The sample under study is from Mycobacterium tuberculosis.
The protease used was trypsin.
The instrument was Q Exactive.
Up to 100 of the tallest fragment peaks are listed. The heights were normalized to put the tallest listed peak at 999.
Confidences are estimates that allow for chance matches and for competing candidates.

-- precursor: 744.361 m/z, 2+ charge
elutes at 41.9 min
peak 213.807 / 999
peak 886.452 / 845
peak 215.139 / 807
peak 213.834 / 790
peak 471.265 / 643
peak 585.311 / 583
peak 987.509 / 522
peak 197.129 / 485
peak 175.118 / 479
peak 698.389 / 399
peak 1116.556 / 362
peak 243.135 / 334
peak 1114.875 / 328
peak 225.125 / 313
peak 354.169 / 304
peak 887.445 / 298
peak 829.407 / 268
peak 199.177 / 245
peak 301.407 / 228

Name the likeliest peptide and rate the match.
ELEETGMLNPAAGR
Match confidence: very strong

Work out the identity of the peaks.
y1 175.118, y5 471.265, y6 585.311, y7 698.389, y9 886.452, y10 987.509, y11 1116.556, b2 243.135, b2-18 225.125, b3-18 354.169, a2 215.139

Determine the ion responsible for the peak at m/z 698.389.
It is y7 at m/z 698.389: the last 7 residues (LNPAAGR), charge 1+.

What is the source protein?
Membrane protein (CAB90_04119, A0A2I7WDC2), residues 144 to 157 (shared; other genes: 5).

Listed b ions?
b2.